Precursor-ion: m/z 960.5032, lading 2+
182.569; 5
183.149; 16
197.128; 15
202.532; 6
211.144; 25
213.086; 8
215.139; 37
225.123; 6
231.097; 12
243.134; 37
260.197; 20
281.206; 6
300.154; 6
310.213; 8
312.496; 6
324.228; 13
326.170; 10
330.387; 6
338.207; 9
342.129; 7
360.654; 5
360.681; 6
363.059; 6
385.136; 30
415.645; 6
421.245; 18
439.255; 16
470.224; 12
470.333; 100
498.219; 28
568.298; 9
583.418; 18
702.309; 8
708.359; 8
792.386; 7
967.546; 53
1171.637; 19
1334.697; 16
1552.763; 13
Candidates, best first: {"ELLTEYGFPGDDIPIIK": 0.90}
Mods: none
Calculated monoisotopic mass: 1918.9928 Da
Precursor error: -0.5 ppm
Intensity explained: 75%
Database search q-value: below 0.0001
From protein: Elongation factor Tu (tuf, Q8KAH0)
Neutral mass: 1918.992 Da
Stretches of unproven order: E1-L2, L3-E5, G7-F8, P9-D12, P14-I15, I16-K17
Peak annotations:
260.197,y2
470.333,y4
583.418,y5
967.546,y9
1171.637,y11
1334.697,y12
243.134,b2
225.123,b2-H2O
338.207,b3-H2O
439.255,b4-H2O
568.298,b5-H2O
215.139,a2
183.149,int IP-CO
211.144,int IP
213.086,int TE-H2O
231.097,int TE
324.228,int IPI
326.170,int DIP
385.136,int PGDD
498.219,int PGDDI

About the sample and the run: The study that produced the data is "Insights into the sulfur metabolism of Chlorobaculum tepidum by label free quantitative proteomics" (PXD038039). Sample source (organism): Chlorobaculum tepidum TLS. Sample details: material: whole cell lysate; time: 40 hours post incubation. Digestion of the proteins employed trypsin. Fragmentation was carried out by HCD.